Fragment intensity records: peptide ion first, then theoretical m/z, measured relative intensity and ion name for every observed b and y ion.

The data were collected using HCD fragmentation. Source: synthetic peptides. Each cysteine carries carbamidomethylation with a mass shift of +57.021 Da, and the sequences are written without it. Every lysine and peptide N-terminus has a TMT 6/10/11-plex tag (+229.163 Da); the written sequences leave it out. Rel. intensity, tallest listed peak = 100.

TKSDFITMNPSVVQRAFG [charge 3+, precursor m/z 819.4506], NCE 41
223.108 = 4% "y2"
331.218 = 2% "b1"
388.258 = 3% "b3^2+"
445.771 = 100% "b4^2+"
450.246 = 4% "y4"
519.305 = 41% "b5^2+"
575.847 = 22% "b6^2+"
578.305 = 6% "y5"
626.371 = 21% "b7^2+"
677.373 = 11% "y6"
691.891 = 5% "b8^2+"
748.913 = 9% "b9^2+"
776.441 = 9% "y7"
863.473 = 8% "y8"
890.535 = 14% "b4"
960.526 = 32% "y9"
1037.603 = 6% "b5"
1074.569 = 11% "y10"
1150.687 = 5% "b6"
1205.609 = 6% "y11"
1306.657 = 5% "y12"

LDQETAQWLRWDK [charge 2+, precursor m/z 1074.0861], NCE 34
343.254 = 18% "b1"
376.276 = 100% "y1"
458.281 = 69% "b2"
491.303 = 8% "y2"
586.340 = 10% "b3"
666.375 = 2% "y8^2+"
677.382 = 12% "y3"
715.382 = 17% "b4"
716.899 = 9% "y9^2+"
735.899 = 8% "b10^2+"
816.430 = 11% "b5"
828.938 = 4% "b11^2+"
833.483 = 8% "y4"
845.449 = 48% "y11^2+"
886.452 = 62% "b12^2+"
887.467 = 32% "b6"
902.963 = 7% "y12^2+"
946.567 = 7% "y5"
1015.526 = 11% "b7"
1132.646 = 5% "y6"
1201.605 = 4% "b8"
1260.705 = 3% "y7"
1314.689 = 7% "b9"
1331.742 = 3% "y8"
1432.790 = 5% "y9"
1561.832 = 3% "y10"
1689.891 = 2% "y11"
1771.896 = 6% "b12"

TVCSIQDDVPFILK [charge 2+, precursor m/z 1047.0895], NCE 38
331.218 = 68% "b1"
376.276 = 100% "y1"
430.286 = 43% "b2"
489.360 = 57% "y2"
590.317 = 27% "b3"
602.444 = 21% "y3"
677.349 = 34% "b4"
749.512 = 4% "y4"
790.433 = 21% "b5"
846.565 = 62% "y5"
918.492 = 10% "b6"
945.633 = 15% "y6"
1033.519 = 16% "b7"
1060.660 = 7% "y7"
1148.546 = 51% "b8"
1175.687 = 4% "y8"
1247.614 = 18% "b9"
1303.746 = 3% "y9"
1416.830 = 1% "y10"
1491.735 = 2% "b11"

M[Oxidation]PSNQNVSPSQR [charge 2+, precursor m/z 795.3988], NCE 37
175.119 = 27% "y1"
303.178 = 5% "y2"
377.206 = 37% "b1"
390.210 = 3% "y3"
487.262 = 24% "y4"
574.294 = 19% "y5"
607.300 = 8% "y11^2+"
673.363 = 8% "y6"
675.333 = 3% "b4"
787.406 = 13% "y7"
915.464 = 8% "y8"
917.435 = 5% "b6"
1016.503 = 3% "b7"
1029.507 = 11% "y9"
1103.535 = 5% "b8"
1116.539 = 9% "y10"
1213.592 = 100% "y11"

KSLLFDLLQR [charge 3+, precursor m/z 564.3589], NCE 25
175.119 = 17% "y1"
294.218 = 6% "b1^2+"
303.178 = 1% "y2"
337.734 = 4% "b2^2+"
394.276 = 20% "b3^2+"
416.262 = 1% "y3"
450.818 = 16% "b4^2+"
524.352 = 6% "b5^2+"
529.346 = 42% "y4"
581.865 = 100% "b6^2+"
638.407 = 19% "b7^2+"
644.373 = 4% "y5"
694.950 = 20% "b8^2+"
758.979 = 22% "b9^2+"
791.441 = 9% "y6"
904.525 = 9% "y7"
1017.609 = 2% "y8"
1104.641 = 4% "y9"

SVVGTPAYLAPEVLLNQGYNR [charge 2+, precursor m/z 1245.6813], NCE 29
175.119 = 6% "y1"
289.162 = 2% "y2"
317.202 = 15% "b1"
416.271 = 35% "b2"
452.225 = 1% "y3"
509.247 = 5% "y4"
515.339 = 44% "b3"
572.361 = 25% "b4"
637.305 = 5% "y5"
673.408 = 100% "b5"
751.348 = 9% "y6"
841.498 = 16% "b7"
864.432 = 8% "y7"
909.481 = 2% "y16^2+"
977.516 = 11% "y8"
1004.561 = 23% "b8"
1038.050 = 1% "y19^2+"
1076.585 = 9% "y9"
1117.646 = 32% "b9"
1188.683 = 45% "b10"
1205.627 = 2% "y10"
1302.680 = 67% "y11"
1373.717 = 36% "y12"
1414.778 = 5% "b12"
1486.801 = 21% "y13"
1513.846 = 6% "b13"
1626.930 = 3% "b14"
1649.865 = 12% "y14"
1720.902 = 4% "y15"
1740.015 = 3% "b15"
1817.954 = 78% "y16"
1854.057 = 2% "b16"
1919.002 = 6% "y17"
1976.024 = 21% "y18"
1982.116 = 2% "b17"

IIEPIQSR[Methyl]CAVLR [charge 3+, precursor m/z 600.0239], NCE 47
175.119 = 100% "y1"
288.203 = 12% "y2"
343.254 = 67% "b1"
387.271 = 5% "y3"
438.248 = 1% "y7^2+"
456.338 = 57% "b2"
458.309 = 11% "y4"
585.381 = 100% "b3"
590.866 = 2% "b8^2+"
607.345 = 13% "y10^2+"
618.339 = 18% "y5"
670.882 = 3% "b9^2+"
671.867 = 1% "y11^2+"
682.434 = 9% "b4"
706.400 = 3% "b10^2+"
728.409 = 4% "y12^2+"
795.518 = 6% "b5"
875.488 = 1% "y7"
923.576 = 1% "b6"

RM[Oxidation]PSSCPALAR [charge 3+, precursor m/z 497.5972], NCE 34
175.119 = 69% "y1"
193.639 = 13% "b1^2+"
246.156 = 4% "y2"
264.169 = 30% "y5^2+"
267.157 = 16% "b2^2+"
344.184 = 9% "y6^2+"
359.199 = 3% "b4^2+"
359.240 = 7% "y3"
386.271 = 5% "b1"
402.715 = 4% "b5^2+"
430.277 = 11% "y4"
479.742 = 4% "y9^2+"
482.731 = 27% "b6^2+"
527.330 = 100% "y5"
531.257 = 3% "b7^2+"
566.776 = 36% "b8^2+"
623.318 = 24% "b9^2+"
658.836 = 15% "b10^2+"
687.361 = 16% "y6"
774.393 = 17% "y7"
861.425 = 3% "y8"
958.477 = 16% "y9"
1132.544 = 1% "b8"

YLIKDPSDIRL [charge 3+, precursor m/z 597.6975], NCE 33
288.203 = 11% "y2"
393.234 = 3% "b1"
401.287 = 67% "y3"
488.833 = 2% "b4^2+"
506.318 = 2% "b2"
546.347 = 90% "b5^2+"
638.389 = 1% "b7^2+"
695.903 = 100% "b8^2+"
699.930 = 1% "y10^2+"
700.399 = 29% "y6"
752.445 = 2% "b9^2+"

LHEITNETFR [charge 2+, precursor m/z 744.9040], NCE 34
175.119 = 46% "y1"
322.187 = 11% "y2"
343.254 = 100% "b1"
412.247 = 4% "b5^2+"
423.235 = 39% "y3"
469.269 = 8% "b6^2+"
480.313 = 33% "b2"
533.790 = 20% "b7^2+"
552.278 = 5% "y4"
573.781 = 28% "y9^2+"
584.314 = 11% "b8^2+"
609.356 = 54% "b3"
657.848 = 3% "b9^2+"
666.321 = 13% "y5"
722.440 = 28% "b4"
767.368 = 24% "y6"
823.488 = 11% "b5"
880.452 = 41% "y7"
937.530 = 9% "b6"
1009.495 = 43% "y8"
1066.573 = 18% "b7"
1146.554 = 76% "y9"
1167.621 = 6% "b8"